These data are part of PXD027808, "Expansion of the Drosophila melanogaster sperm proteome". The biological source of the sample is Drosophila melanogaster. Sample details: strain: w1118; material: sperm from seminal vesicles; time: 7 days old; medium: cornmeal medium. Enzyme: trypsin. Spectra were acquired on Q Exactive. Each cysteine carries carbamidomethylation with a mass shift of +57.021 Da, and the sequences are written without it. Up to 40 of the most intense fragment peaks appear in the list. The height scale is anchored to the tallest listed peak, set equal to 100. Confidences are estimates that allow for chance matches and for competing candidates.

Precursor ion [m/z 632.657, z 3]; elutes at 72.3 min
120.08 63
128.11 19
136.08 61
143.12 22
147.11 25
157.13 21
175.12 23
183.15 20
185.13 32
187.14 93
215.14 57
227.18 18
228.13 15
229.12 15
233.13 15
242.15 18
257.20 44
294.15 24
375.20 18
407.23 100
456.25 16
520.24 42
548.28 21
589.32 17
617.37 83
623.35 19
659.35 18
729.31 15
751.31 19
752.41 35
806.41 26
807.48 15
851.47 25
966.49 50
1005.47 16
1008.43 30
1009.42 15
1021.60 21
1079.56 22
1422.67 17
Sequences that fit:
1) DKVAMSNFDTGIPLPYK (prob. 40%)
Precursor neutral mass: 1894.949 Da
Peaks accounted for:
y1: 147.11
y3: 407.23
y5: 617.37
b9: 1008.43
b7-17: 729.31
immonium F: 120.08
immonium Y: 136.08